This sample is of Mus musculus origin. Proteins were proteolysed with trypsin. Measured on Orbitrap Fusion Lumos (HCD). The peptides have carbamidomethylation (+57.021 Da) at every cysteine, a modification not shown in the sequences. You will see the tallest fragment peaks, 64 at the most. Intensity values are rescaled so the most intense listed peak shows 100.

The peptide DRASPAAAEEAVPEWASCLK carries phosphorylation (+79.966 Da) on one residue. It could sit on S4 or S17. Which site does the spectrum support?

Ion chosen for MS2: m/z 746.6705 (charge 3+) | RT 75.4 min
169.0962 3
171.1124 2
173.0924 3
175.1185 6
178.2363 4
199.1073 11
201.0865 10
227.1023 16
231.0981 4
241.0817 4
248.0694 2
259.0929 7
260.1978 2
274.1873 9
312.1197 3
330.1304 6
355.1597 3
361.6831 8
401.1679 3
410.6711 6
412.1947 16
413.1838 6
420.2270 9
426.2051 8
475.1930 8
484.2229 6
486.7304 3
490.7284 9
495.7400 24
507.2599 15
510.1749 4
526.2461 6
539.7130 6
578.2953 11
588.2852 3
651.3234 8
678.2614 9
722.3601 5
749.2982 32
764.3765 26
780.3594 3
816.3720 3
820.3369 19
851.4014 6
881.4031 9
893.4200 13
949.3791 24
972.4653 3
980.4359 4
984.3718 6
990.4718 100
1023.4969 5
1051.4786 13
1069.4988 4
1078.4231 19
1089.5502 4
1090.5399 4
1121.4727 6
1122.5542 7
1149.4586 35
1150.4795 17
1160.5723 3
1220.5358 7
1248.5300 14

site: S4 | peptide: DRAS[+79.9663]PAAAEEAVPEWASCLK. With the modification on S4 there is a fit to b7 at 749.2982, y8 at 990.4718 and b11 at 1149.4586; with it on S17 there is not.

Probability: 99%
Labelled peaks: 260.1978 y2, 420.2270 y3, 507.2599 y4, 578.2953 y5, 764.3765 y6, 893.4200 y7, 990.4718 y8, 495.7400 y8^2, 1089.5502 y9, 1160.5723 y10, 510.1749 b4, 678.2614 b6, 749.2982 b7, 820.3369 b8, 410.6711 b8^2, 949.3791 b9, 475.1930 b9^2, 1078.4231 b10, 539.7130 b10^2, 1149.4586 b11, 1248.5300 b12, 972.4653 y8-H2O, 486.7304 y8-H2O^2, 412.1947 b4-H3PO4, 651.3234 b7-H3PO4, 722.3601 b8-H3PO4, 361.6831 b8-H3PO4^2, 851.4014 b9-H3PO4, 426.2051 b9-H3PO4^2, 980.4359 b10-H3PO4, 490.7284 b10-H3PO4^2, 1051.4786 b11-H3PO4, 526.2461 b11-H3PO4^2, 1220.5358 a12, 169.0962 internal PA, 171.1124 internal AV, 173.0924 internal AE-CO, 199.1073 internal PE-CO, 201.0865 internal AE, 227.1023 internal PE, 231.0981 internal EE-CO, 241.0817 internal EE-H2O, 248.0694 internal SC, 259.0929 internal EE, 312.1197 internal AEE-H2O, 330.1304 internal AEE, 401.1679 internal AAEE, 413.1838 internal PEW, 484.2229 internal PEWA